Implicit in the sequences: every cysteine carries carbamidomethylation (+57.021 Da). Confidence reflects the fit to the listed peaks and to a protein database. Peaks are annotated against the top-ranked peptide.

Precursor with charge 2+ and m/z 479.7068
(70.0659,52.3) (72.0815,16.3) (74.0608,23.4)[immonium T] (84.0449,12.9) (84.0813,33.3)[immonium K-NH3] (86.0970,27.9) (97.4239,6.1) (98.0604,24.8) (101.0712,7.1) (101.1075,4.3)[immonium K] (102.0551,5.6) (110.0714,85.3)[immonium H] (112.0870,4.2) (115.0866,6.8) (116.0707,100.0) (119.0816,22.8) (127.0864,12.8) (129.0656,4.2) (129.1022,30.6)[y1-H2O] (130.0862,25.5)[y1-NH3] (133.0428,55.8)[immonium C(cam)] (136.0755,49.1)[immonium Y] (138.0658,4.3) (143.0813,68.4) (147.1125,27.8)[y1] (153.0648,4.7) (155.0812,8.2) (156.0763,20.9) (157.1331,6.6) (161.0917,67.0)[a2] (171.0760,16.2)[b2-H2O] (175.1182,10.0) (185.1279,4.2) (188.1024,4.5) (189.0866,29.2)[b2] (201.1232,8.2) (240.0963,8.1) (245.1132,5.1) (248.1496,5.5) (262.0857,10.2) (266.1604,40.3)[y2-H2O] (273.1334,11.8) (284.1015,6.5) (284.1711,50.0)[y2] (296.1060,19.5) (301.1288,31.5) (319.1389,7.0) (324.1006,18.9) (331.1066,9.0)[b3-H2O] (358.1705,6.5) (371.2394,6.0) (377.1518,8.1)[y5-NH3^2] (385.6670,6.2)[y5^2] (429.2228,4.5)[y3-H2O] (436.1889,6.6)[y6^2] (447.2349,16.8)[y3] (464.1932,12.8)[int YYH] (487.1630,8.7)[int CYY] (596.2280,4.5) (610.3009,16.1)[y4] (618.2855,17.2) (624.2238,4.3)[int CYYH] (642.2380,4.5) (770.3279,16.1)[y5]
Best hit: STCYYHK (99%)
Mods: only the fixed ones | Molecular formula: C42H59N11O13S | Theoretical neutral mass: 957.4015 Da | Intensity explained: 52% | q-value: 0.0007 | From protein: Glycoprotein hormones alpha chain (CGA, P01215) | Species: Homo sapiens | Cleavage: one end was not made by the enzyme | Residues the ladder does not order: none

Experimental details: Derived from Homo sapiens. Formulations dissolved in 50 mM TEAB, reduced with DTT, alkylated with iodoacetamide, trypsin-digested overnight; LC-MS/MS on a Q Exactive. Digestion: trypsin. Spectra were acquired by HCD fragmentation; the instrument was Q Exactive.